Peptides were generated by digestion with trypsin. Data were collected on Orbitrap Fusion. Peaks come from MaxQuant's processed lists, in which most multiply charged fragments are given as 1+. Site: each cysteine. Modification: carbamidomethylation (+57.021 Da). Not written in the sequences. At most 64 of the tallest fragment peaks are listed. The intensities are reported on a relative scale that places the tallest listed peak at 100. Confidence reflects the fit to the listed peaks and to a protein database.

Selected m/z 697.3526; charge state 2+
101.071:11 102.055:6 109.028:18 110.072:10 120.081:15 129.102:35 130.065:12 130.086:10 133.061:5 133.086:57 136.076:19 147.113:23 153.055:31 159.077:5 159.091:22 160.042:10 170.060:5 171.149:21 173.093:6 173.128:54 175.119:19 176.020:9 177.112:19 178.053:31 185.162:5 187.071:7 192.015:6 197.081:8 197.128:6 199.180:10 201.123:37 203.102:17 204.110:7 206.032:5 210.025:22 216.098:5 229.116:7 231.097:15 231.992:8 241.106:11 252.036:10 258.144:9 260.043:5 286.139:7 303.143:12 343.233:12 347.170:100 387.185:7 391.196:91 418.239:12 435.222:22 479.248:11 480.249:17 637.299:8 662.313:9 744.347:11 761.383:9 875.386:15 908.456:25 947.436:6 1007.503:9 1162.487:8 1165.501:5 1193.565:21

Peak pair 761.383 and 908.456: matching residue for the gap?
A gap of 147.073 fits phenylalanine (F), residue mass 147.068.

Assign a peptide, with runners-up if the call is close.
#1 TVGEVFVEDSGVR - 99%

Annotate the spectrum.
imm. E 102.055
imm. F 120.081
a2 173.128
y1 175.119
b2 201.123
b3 258.144
int(VGE) 286.139
b4 387.185
y4 418.239
y6 662.313
y7-NH3 744.347
y7 761.383
y8 908.456
y9 1007.503
y11 1193.565

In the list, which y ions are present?
y1, y4, y6, y7, y8, y9 and y11.

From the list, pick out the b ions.
b2, b3 and b4.